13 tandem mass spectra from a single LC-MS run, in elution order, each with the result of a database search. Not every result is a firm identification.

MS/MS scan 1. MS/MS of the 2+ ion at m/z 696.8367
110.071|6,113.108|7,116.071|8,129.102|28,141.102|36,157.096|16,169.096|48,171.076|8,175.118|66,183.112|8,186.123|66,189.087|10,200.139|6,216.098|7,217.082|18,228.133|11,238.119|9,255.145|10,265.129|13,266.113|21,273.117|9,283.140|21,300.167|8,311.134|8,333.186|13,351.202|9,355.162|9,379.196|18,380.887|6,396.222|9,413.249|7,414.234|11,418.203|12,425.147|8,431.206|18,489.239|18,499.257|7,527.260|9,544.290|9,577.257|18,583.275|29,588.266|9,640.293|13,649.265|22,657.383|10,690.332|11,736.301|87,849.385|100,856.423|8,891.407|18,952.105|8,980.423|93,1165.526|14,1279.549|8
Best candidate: INK[+57.0215]MLSC[+57.0215]AGADR (fairly high)
Modifications: carbamidomethylation on K3 and carbamidomethylation on C7
Matched intensity: 50%
Bond coverage: 9 of 11
Protein match: Ribosomal 60S subunit protein L10 (DASC09_018710, A0AAV5QIV4)
Explained peaks:
110.071|6 ?,113.108|7 ?,116.071|8 ?,129.102|28 ?,141.102|36 ?,157.096|16 ?,169.096|48 ?,171.076|8 ?,175.118|66 y1,183.112|8 ?,186.123|66 ?,189.087|10 ?,200.139|6 a2,216.098|7 ?,217.082|18 ?,228.133|11 b2,238.119|9 ?,255.145|10 ?,265.129|13 ?,266.113|21 ?,273.117|9 y2-NH3,283.140|21 ?,300.167|8 internal NK[+57.0215],311.134|8 ?,333.186|13 ?,351.202|9 ?,355.162|9 ?,379.196|18 ?,380.887|6 ?,396.222|9 b3-NH3,413.249|7 b3,414.234|11 ?,418.203|12 y4,425.147|8 ?,431.206|18 internal NK[+57.0215]M,489.239|18 y5,499.257|7 ?,527.260|9 b4-NH3,544.290|9 b4,577.257|18 ?,583.275|29 y10^2+,588.266|9 ?,640.293|13 y11^2+,649.265|22 y6,657.383|10 ?,690.332|11 ?,736.301|87 y7,849.385|100 y8,856.423|8 ?,891.407|18 ?,952.105|8 ?,980.423|93 y9,1165.526|14 ?,1279.549|8 ?

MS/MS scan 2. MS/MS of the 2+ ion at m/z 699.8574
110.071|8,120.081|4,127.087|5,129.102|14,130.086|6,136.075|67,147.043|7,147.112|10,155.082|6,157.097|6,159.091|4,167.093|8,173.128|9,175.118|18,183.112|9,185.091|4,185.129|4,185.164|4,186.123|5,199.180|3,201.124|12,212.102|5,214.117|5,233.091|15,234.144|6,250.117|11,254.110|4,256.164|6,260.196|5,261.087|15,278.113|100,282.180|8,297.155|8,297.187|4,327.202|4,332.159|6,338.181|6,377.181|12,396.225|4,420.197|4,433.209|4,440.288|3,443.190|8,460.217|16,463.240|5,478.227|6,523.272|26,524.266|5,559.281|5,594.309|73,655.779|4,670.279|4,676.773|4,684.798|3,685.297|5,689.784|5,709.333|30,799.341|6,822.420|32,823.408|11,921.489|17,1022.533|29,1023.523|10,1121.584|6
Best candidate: YNVTVIDAPGH[+57.0215]R (medium)
Explained peaks:
110.071|8 imm H,120.081|4 ?,127.087|5 internal PG-CO,129.102|14 ?,130.086|6 ?,136.075|67 imm Y,147.043|7 ?,147.112|10 ?,155.082|6 internal PG,157.097|6 ?,159.091|4 ?,167.093|8 ?,173.128|9 internal VT-CO,175.118|18 y1,183.112|9 internal VT-H2O,185.091|4 ?,185.129|4 ?,185.164|4 ?,186.123|5 internal NV-CO,199.180|3 ?,201.124|12 internal VT,212.102|5 ?,214.117|5 internal NV,233.091|15 ?,234.144|6 ?,250.117|11 a2,254.110|4 ?,256.164|6 ?,260.196|5 ?,261.087|15 b2-NH3,278.113|100 b2,282.180|8 ?,297.155|8 ?,297.187|4 ?,327.202|4 ?,332.159|6 ?,338.181|6 ?,377.181|12 b3,396.225|4 ?,420.197|4 internal APGH[+57.0215],433.209|4 ?,440.288|3 ?,443.190|8 ?,460.217|16 b4-H2O,463.240|5 ?,478.227|6 b4,523.272|26 y4,524.266|5 ?,559.281|5 b5-H2O,594.309|73 y5,655.779|4 ?,670.279|4 ?,676.773|4 ?,684.798|3 ?,685.297|5 ?,689.784|5 ?,709.333|30 y6,799.341|6 ?,822.420|32 y7,823.408|11 ?,921.489|17 y8,1022.533|29 y9,1023.523|10 ?,1121.584|6 ?

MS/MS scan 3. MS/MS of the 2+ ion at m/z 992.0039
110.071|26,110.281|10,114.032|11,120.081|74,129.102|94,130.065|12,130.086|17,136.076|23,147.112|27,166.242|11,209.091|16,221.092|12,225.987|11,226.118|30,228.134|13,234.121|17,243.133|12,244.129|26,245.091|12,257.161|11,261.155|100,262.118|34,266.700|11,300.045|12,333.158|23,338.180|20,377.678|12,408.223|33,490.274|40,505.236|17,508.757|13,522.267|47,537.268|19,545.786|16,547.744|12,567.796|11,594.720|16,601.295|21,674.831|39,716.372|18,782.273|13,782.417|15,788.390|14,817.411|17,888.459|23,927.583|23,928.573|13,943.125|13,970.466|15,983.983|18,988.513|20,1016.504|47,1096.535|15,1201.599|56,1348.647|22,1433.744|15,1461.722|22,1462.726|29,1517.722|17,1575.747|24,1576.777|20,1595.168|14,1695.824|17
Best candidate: no confident match

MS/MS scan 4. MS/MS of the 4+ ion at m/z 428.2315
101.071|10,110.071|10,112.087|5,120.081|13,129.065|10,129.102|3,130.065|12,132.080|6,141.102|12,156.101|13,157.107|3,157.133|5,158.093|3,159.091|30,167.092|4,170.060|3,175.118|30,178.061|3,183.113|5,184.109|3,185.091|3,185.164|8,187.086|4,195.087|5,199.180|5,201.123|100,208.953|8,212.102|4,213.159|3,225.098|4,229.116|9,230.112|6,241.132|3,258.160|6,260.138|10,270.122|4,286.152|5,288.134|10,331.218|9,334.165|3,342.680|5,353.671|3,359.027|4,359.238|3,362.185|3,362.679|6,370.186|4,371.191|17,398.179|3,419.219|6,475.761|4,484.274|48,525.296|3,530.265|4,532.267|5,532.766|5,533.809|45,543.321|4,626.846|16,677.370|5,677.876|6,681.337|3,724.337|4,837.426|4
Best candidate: no peptide assigned

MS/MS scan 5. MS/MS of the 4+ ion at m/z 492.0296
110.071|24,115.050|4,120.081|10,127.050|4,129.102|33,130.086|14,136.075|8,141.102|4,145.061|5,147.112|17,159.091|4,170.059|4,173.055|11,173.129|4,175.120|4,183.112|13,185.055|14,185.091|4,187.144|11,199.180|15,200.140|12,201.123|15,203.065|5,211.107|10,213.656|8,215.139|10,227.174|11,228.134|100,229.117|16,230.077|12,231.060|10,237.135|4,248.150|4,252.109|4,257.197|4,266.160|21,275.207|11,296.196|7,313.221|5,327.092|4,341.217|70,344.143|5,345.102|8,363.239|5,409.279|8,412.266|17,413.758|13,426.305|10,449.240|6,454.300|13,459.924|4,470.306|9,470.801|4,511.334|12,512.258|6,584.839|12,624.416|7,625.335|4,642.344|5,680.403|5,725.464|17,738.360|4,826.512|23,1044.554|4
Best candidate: not identified

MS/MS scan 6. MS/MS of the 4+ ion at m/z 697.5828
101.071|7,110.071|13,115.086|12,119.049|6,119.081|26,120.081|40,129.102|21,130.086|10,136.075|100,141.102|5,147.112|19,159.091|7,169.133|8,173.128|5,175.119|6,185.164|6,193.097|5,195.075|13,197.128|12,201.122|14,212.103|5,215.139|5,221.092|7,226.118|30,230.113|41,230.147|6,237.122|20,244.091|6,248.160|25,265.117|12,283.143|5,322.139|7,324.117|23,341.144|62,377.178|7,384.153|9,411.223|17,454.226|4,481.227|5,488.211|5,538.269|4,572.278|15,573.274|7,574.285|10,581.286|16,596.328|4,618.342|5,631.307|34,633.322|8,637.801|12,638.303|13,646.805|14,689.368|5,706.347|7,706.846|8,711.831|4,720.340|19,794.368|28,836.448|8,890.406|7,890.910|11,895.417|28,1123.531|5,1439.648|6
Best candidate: TQFFDK[+57.0215]HLSMFPQDLTYGYYTK (low) / TQFFDKH[+57.0215]LSMFPQDLTYGYYTK (very low)
Explained peaks (first sequence):
101.071|7 imm Q,110.071|13 imm H,115.086|12 ?,119.049|6 ?,119.081|26 ?,120.081|40 imm F,129.102|21 y1-H2O,130.086|10 y1-NH3,136.075|100 imm Y,141.102|5 ?,147.112|19 y1,159.091|7 ?,169.133|8 ?,173.128|5 internal LS-CO,175.119|6 ?,185.164|6 ?,193.097|5 internal YG-CO,195.075|13 ?,197.128|12 internal LT-H2O,201.122|14 internal LS,212.103|5 b2-H2O,215.139|5 internal LT,221.092|7 internal YG,226.118|30 internal PQ,230.113|41 b2,230.147|6 y2-H2O,237.122|20 internal TY-CO,244.091|6 internal QD,248.160|25 y2,265.117|12 internal TY,283.143|5 ?,322.139|7 internal TYG,324.117|23 ?,341.144|62 internal PQD,377.178|7 b3,384.153|9 internal YGY,411.223|17 y3,454.226|4 internal PQDL,481.227|5 b7^2+,488.211|5 internal FPQD,538.269|4 ?,572.278|15 b9-H2O^2+,573.274|7 ?,574.285|10 y4,581.286|16 b9^2+,596.328|4 ?,618.342|5 ?,631.307|34 y5,633.322|8 ?,637.801|12 b10-H2O^2+,638.303|13 b10-H2O^2+ isotope,646.805|14 b10^2+,689.368|5 ?,706.347|7 ?,706.846|8 ?,711.831|4 b11-NH3^2+,720.340|19 b11^2+,794.368|28 y6,836.448|8 ?,890.406|7 b14^2+,890.910|11 b14^2+ isotope,895.417|28 y7,1123.531|5 y9,1439.648|6 ?

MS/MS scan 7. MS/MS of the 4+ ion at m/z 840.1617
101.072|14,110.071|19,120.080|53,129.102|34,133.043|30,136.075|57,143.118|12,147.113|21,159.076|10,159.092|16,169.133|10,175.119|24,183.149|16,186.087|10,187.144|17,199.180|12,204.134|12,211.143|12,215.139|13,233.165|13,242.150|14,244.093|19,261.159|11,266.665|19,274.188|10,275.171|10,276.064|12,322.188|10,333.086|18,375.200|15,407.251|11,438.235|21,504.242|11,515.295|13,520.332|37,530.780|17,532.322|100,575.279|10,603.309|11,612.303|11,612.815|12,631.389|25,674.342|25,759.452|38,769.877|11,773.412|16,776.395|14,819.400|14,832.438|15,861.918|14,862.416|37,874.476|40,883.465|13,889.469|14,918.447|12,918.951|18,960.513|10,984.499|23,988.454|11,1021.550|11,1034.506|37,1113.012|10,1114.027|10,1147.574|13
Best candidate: RLHLPGED[+14.0157]QYWQQGISAC[+57.0215]AVC[+57.0215]DGAVPIFR (low) / RLHLPGE[+14.0157]DQYWQQGISAC[+57.0215]AVC[+57.0215]DGAVPIFR (very low)
Protein match: Thioredoxin reductase (DASC09_046930, A0AAV5QR18)
Explained peaks (first sequence):
101.072|14 imm Q,110.071|19 imm H,120.080|53 imm F,129.102|34 ?,133.043|30 imm C(cam),136.075|57 imm Y,143.118|12 ?,147.113|21 ?,159.076|10 internal SA,159.092|16 imm W,169.133|10 ?,175.119|24 y1,183.149|16 internal LP-CO,186.087|10 internal QG,187.144|17 ?,199.180|12 ?,204.134|12 ?,211.143|12 internal LP,215.139|13 ?,233.165|13 internal IF-CO,242.150|14 ?,244.093|19 internal DGA,261.159|11 internal IF,266.665|19 y4^2+,274.188|10 ?,275.171|10 ?,276.064|12 internal C[+57.0215]D,322.188|10 y2,333.086|18 internal C[+57.0215]DG,375.200|15 ?,407.251|11 b3,438.235|21 ?,504.242|11 ?,515.295|13 y4-NH3,520.332|37 b4,530.780|17 b9^2+,532.322|100 y4,575.279|10 ?,603.309|11 b10-H2O^2+,612.303|11 b10^2+,612.815|12 ?,631.389|25 y5,674.342|25 ?,759.452|38 y7,769.877|11 ?,773.412|16 ?,776.395|14 ?,819.400|14 ?,832.438|15 ?,861.918|14 b14^2+,862.416|37 ?,874.476|40 y8,883.465|13 ?,889.469|14 ?,918.447|12 b15^2+,918.951|18 b15^2+ isotope,960.513|10 ?,984.499|23 ?,988.454|11 ?,1021.550|11 ?,1034.506|37 y9,1113.012|10 b19^2+,1114.027|10 ?,1147.574|13 ?

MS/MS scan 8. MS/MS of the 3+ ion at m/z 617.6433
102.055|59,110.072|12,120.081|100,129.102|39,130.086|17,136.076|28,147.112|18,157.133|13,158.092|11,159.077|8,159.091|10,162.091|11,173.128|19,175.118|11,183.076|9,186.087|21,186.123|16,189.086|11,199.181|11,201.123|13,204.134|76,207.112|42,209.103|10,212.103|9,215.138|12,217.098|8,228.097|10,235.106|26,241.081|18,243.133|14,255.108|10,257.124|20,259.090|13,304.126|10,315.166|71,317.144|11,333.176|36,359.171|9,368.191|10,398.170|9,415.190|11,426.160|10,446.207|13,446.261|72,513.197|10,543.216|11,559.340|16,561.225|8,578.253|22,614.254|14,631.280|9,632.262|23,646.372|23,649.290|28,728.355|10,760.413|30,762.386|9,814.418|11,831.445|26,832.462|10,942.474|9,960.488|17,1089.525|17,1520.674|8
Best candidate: no confident match

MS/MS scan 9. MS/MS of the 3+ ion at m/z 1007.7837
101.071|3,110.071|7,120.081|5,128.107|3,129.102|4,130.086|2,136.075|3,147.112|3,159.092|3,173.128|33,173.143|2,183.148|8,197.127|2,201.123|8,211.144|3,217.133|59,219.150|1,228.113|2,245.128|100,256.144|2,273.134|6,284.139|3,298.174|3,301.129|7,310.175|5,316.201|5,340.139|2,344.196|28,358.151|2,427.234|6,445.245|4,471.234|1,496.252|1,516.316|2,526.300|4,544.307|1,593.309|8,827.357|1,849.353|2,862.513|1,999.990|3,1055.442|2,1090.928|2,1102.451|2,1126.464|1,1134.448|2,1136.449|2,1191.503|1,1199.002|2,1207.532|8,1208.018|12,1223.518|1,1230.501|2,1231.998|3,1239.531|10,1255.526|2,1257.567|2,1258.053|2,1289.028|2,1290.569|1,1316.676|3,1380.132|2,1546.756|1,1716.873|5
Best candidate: TVPFVPISGWNGDNMIEASTNC[+57.0215]PWYK and a potassium ion in place of a proton (+37.956 Da), position not fixed by the fragments (low)
Explained peaks:
101.071|3 ?,110.071|7 ?,120.081|5 imm F,128.107|3 ?,129.102|4 y1-H2O,130.086|2 y1-NH3,136.075|3 imm Y,147.112|3 y1,159.092|3 imm W,173.128|33 a2,173.143|2 ?,183.148|8 ?,197.127|2 ?,201.123|8 b2,211.144|3 ?,217.133|59 ?,219.150|1 ?,228.113|2 ?,245.128|100 ?,256.144|2 ?,273.134|6 ?,284.139|3 ?,298.174|3 b3,301.129|7 ?,310.175|5 y2,316.201|5 ?,340.139|2 ?,344.196|28 internal VPF,358.151|2 internal GWN,427.234|6 b4-H2O,445.245|4 b4,471.234|1 ?,496.252|1 y3,516.316|2 a5,526.300|4 b5-H2O,544.307|1 b5,593.309|8 y4,827.357|1 ?,849.353|2 ?,862.513|1 ?,999.990|3 ?,1055.442|2 y8,1090.928|2 y18^2+,1102.451|2 ?,1126.464|1 ?,1134.448|2 y19^2+,1136.449|2 ?,1191.503|1 ?,1199.002|2 ?,1207.532|8 ?,1208.018|12 ?,1223.518|1 ?,1230.501|2 y21-H2O^2+,1231.998|3 ?,1239.531|10 y21^2+,1255.526|2 y10,1257.567|2 ?,1258.053|2 ?,1289.028|2 y22^2+,1290.569|1 ?,1316.676|3 ?,1380.132|2 ?,1546.756|1 ?,1716.873|5 ?

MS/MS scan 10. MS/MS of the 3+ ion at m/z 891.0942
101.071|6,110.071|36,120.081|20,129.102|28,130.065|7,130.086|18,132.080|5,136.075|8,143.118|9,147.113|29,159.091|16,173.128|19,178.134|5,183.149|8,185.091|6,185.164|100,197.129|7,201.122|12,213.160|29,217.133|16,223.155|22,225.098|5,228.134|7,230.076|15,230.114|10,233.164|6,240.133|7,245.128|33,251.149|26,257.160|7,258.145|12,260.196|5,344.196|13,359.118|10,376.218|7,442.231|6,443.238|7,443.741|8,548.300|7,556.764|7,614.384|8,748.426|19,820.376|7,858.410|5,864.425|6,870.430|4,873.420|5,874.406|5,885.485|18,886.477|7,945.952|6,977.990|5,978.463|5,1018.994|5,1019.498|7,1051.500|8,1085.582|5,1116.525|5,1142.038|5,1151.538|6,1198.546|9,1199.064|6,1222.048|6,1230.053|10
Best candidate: VINDEFGIEEGLMTTVHSITATQK with a potassium ion in place of a proton (+37.956 Da) (unlocalised) (low)
Explained peaks:
101.071|6 imm Q,110.071|36 imm H,120.081|20 imm F,129.102|28 y1-H2O,130.065|7 ?,130.086|18 y1-NH3,132.080|5 ?,136.075|8 ?,143.118|9 ?,147.113|29 y1,159.091|16 ?,173.128|19 internal TV-CO,178.134|5 ?,183.149|8 ?,185.091|6 ?,185.164|100 a2,197.129|7 ?,201.122|12 internal TV,213.160|29 b2,217.133|16 ?,223.155|22 ?,225.098|5 internal HS,228.134|7 internal IN,230.076|15 internal ND,230.114|10 internal TQ,233.164|6 ?,240.133|7 ?,245.128|33 ?,251.149|26 ?,257.160|7 y2-H2O,258.145|12 y2-NH3,260.196|5 ?,344.196|13 ?,359.118|10 internal NDE,376.218|7 y3,442.231|6 b4,443.238|7 y8^2+,443.741|8 y8^2+ isotope,548.300|7 y5,556.764|7 ?,614.384|8 ?,748.426|19 y7,820.376|7 y22^3+,858.410|5 ?,864.425|6 ?,870.430|4 b8-H2O,873.420|5 ?,874.406|5 ?,885.485|18 y8,886.477|7 ?,945.952|6 ?,977.990|5 ?,978.463|5 ?,1018.994|5 ?,1019.498|7 ?,1051.500|8 ?,1085.582|5 y10,1116.525|5 ?,1142.038|5 ?,1151.538|6 ?,1198.546|9 ?,1199.064|6 b22^2+,1222.048|6 ?,1230.053|10 y22^2+

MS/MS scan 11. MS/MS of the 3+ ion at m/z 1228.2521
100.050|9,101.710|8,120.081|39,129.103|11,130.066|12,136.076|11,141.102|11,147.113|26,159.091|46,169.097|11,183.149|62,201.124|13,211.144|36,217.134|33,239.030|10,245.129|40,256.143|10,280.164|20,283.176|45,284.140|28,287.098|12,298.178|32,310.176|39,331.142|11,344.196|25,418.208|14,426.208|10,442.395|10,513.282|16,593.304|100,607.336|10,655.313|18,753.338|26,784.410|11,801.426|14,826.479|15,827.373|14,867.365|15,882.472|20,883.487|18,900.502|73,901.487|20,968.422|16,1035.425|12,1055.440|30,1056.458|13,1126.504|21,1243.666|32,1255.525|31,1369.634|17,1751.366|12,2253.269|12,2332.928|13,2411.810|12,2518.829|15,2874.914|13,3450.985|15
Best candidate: VGFNPK[+57.0215]TVPFVPISGWNGDNMIEASTNC[+57.0215]PWYK (low)
Explained peaks:
100.050|9 ?,101.710|8 ?,120.081|39 imm F,129.103|11 a2,130.066|12 ?,136.076|11 imm Y,141.102|11 ?,147.113|26 y1,159.091|46 imm W,169.097|11 ?,183.149|62 internal PI-CO,201.124|13 internal TV,211.144|36 internal PI,217.134|33 internal PF-CO,239.030|10 ?,245.129|40 internal PF,256.143|10 internal PW-CO,280.164|20 internal TVP-H2O,283.176|45 internal PK[+57.0215],284.140|28 internal PW,287.098|12 internal NGD,298.178|32 internal TVP,310.176|39 y2,331.142|11 internal SGW,344.196|25 internal VPF,418.208|14 b4,426.208|10 ?,442.395|10 ?,513.282|16 ?,593.304|100 y4,607.336|10 ?,655.313|18 ?,753.338|26 y5,784.410|11 b7-NH3,801.426|14 b7,826.479|15 ?,827.373|14 ?,867.365|15 y6,882.472|20 b8-H2O,883.487|18 b16-H2O^2+,900.502|73 b8,901.487|20 ?,968.422|16 y7,1035.425|12 ?,1055.440|30 ?,1056.458|13 ?,1126.504|21 y9,1243.666|32 b11,1255.525|31 y10,1369.634|17 ?,1751.366|12 ?,2253.269|12 ?,2332.928|13 ?,2411.810|12 ?,2518.829|15 ?,2874.914|13 ?,3450.985|15 ?

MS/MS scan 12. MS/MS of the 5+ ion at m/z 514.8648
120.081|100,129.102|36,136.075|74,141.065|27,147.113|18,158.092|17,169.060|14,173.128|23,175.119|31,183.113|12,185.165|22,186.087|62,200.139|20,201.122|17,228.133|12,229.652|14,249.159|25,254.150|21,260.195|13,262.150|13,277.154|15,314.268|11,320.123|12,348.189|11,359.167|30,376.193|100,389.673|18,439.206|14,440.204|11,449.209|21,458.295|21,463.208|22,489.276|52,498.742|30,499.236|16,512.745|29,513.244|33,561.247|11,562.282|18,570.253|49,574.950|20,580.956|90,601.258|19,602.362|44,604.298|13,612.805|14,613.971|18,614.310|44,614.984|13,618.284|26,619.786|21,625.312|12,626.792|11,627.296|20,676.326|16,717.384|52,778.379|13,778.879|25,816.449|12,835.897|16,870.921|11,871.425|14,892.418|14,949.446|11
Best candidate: ANIDGFLVGGASLKPEFVDIINSR and a calcium ion in place of two protons (+37.947 Da), position not fixed by the fragments (fairly high)
Protein match: Triosephosphate isomerase (DASC09_015520, A0AAV5QHG6)
Explained peaks:
120.081|100 imm F,129.102|36 ?,136.075|74 ?,141.065|27 ?,147.113|18 ?,158.092|17 a2,169.060|14 b2-NH3,173.128|23 internal SL-CO,175.119|31 y1,183.113|12 internal SL-H2O,185.165|22 ?,186.087|62 b2,200.139|20 internal NI-CO,201.122|17 internal SL,228.133|12 internal NI,229.652|14 ?,249.159|25 ?,254.150|21 ?,260.195|13 ?,262.150|13 y2,277.154|15 ?,314.268|11 ?,320.123|12 internal DGF,348.189|11 ?,359.167|30 y3-NH3,376.193|100 y3,389.673|18 ?,439.206|14 ?,440.204|11 ?,449.209|21 ?,458.295|21 ?,463.208|22 ?,489.276|52 y4,498.742|30 ?,499.236|16 ?,512.745|29 ?,513.244|33 ?,561.247|11 ?,562.282|18 ?,570.253|49 ?,574.950|20 ?,580.956|90 y16^3+,601.258|19 b6-NH3,602.362|44 y5,604.298|13 ?,612.805|14 ?,613.971|18 y17^3+,614.310|44 ?,614.984|13 ?,618.284|26 b6,619.786|21 ?,625.312|12 ?,626.792|11 ?,627.296|20 ?,676.326|16 ?,717.384|52 y6,778.379|13 y13^2+,778.879|25 ?,816.449|12 y7,835.897|16 ?,870.921|11 y16^2+,871.425|14 y16^2+ isotope,892.418|14 ?,949.446|11 ?

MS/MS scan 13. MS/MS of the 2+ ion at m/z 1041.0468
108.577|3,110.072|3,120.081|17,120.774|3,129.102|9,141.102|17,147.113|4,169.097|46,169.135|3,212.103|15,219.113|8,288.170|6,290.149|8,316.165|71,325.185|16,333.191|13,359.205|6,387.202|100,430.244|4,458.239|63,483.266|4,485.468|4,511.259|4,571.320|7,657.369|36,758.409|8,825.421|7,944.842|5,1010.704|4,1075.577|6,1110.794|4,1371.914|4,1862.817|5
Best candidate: [+26.0157]-AAFAAIGNTYGFLTPNLWK (fairly high)
Modifications: an acetaldehyde adduct on the N-terminus
Matched intensity: 90%
Bond coverage: 9 of 18
Protein match: Small ribosomal subunit protein uS5 (DASC09_004760, A0AAV5QEY5)
Explained peaks:
108.577|3 ?,110.072|3 ?,120.081|17 imm F,120.774|3 ?,129.102|9 y1-H2O,141.102|17 a2,147.113|4 y1,169.097|46 b2,169.135|3 ?,212.103|15 internal PN,219.113|8 internal AF,288.170|6 a3,290.149|8 internal AFA,316.165|71 b3,325.185|16 internal PNL,333.191|13 y2,359.205|6 a4,387.202|100 b4,430.244|4 a5,458.239|63 b5,483.266|4 ?,485.468|4 ?,511.259|4 ?,571.320|7 b6,657.369|36 y5,758.409|8 y6,825.421|7 b9-H2O,944.842|5 ?,1010.704|4 ?,1075.577|6 ?,1110.794|4 ?,1371.914|4 ?,1862.817|5 ?

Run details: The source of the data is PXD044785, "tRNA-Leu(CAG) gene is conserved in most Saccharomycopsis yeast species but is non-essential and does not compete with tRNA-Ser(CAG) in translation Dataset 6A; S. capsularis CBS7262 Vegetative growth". The sample material stems from Saccharomycopsis capsularis. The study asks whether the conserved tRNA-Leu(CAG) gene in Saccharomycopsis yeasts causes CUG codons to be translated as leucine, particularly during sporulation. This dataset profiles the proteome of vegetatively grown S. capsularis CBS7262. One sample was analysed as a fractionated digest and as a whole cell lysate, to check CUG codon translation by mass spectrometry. Cells scraped from YPD agar; Preomics iST lysis, LysC/trypsin digestion, optional iST column fractionation; C18 nanoLC (60 min for fractions, 180 min for whole lysate) on Q Exactive, DDA top-12 HCD. The sample: strain: CBS7262; material: cells; time: vegetative growth, 3 days; medium: YPD agar. Protease used: trypsin. Fragmentation: HCD; instrument: Q Exactive.